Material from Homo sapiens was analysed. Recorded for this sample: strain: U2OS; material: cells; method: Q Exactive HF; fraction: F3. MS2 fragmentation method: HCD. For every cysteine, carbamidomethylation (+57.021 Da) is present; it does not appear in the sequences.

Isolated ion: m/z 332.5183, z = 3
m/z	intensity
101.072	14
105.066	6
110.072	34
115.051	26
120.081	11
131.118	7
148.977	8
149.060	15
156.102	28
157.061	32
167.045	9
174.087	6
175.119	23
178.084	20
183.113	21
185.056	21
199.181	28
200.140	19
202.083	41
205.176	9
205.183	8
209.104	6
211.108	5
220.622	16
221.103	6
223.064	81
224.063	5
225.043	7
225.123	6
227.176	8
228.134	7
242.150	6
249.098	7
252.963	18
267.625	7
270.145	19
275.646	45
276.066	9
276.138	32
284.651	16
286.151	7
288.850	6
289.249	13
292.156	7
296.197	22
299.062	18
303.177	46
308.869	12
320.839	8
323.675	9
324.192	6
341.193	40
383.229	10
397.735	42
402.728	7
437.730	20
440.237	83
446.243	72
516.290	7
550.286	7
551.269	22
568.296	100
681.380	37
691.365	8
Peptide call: SNLLQHQR
Confidence: 50%
Competing matches: SNLIQHQR, probability 50%
Mass alone cannot separate the I and L versions.
Fragment matches for the leading candidate: 101.072 imm. Q; 110.072 imm. H; 174.087 a2; 175.119 y1; 185.056 b2-NH3; 199.181 LL-CO internal; 200.140 NL-CO internal; 202.083 b2; 220.622 y3(2+); 227.176 LL internal; 228.134 NL internal; 242.150 LQ internal; 276.138 y4-NH3(2+); 284.651 y4(2+); 286.151 y2-NH3; 303.177 y2; 341.193 y5(2+); 397.735 y6(2+); 440.237 y3; 446.243 y7-NH3(2+); 550.286 y4-H2O; 551.269 y4-NH3; 568.296 y4; 681.380 y5